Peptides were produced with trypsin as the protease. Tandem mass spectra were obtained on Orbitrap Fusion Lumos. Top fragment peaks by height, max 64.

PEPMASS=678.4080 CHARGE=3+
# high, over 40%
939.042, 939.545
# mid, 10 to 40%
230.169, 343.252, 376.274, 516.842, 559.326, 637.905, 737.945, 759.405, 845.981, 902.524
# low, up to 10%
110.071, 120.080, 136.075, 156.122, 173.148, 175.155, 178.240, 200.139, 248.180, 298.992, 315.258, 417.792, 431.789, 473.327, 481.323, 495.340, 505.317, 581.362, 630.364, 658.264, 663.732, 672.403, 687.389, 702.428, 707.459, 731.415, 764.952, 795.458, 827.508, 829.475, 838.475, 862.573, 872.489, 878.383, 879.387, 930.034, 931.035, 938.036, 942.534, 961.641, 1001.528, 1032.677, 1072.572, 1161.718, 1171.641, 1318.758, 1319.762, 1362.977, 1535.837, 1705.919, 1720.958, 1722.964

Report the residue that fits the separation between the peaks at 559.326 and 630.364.
Delta = 71.038; match: alanine (A) (residue mass 71.037).

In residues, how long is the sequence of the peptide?
Number of residues: 12.

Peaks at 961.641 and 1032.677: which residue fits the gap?
The separation is 71.036, consistent with alanine (A) at residue mass 71.037.

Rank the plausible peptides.
(+229.16)-ITDAELEAVK(+229.16)EK(+229.16)
Chance of being right: 99%
Next best: -

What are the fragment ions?
376.27  y1
505.32  y2
862.57  y3
431.79  y3^2
961.64  y4
481.32  y4^2
1032.68  y5
516.84  y5^2
1161.72  y6
581.36  y6^2
637.91  y7^2
702.43  y8^2
737.95  y9^2
795.46  y10^2
845.98  y11^2
343.25  b1
559.33  b3
630.36  b4
759.41  b5
872.49  b6
1001.53  b7
1072.57  b8
1171.64  b9
764.95  b10^2
829.48  b11^2
315.26  a1
731.42  a5
672.40  p-H2O^3
230.17  tag ion

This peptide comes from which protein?
Solute carrier family 12 member 1 (SLC12A1, A0ABI7XXG8), residues 1054 to 1065.

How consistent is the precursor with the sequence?
The calculated value is m/z 678.4081, and the resulting error is -0.1 ppm.

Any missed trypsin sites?
Count: 1. Location: after K10.